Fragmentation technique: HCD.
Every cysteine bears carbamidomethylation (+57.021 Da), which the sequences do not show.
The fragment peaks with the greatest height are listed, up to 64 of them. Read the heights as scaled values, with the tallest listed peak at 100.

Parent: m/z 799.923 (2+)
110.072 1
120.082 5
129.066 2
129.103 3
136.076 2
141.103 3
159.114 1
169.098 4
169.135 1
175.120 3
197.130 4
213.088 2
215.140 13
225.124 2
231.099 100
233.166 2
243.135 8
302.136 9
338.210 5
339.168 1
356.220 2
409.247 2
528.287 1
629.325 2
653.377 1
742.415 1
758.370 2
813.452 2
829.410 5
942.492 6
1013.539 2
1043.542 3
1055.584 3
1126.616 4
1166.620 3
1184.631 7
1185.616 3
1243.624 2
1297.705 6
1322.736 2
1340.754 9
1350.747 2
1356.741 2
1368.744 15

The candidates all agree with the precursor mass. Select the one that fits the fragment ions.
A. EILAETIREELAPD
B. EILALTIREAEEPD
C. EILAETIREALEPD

Best fit: A

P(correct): 99%
Peaks accounted for:
y2 231.099
b12 1368.744
a2 215.140
a12 1340.754
y3 302.136
b2 243.135
b10 1184.631
y8 942.492
b11 1297.705
b3-H2O 338.210
y7 829.410
internal AP 169.098
internal AP-CO 141.103
y9 1043.542
b9 1055.584
b10-H2O 1166.620
b4-H2O 409.247
y11 1243.624
b2-H2O 225.124
y2-H2O 213.088
b3 356.220
b9²⁺ 528.287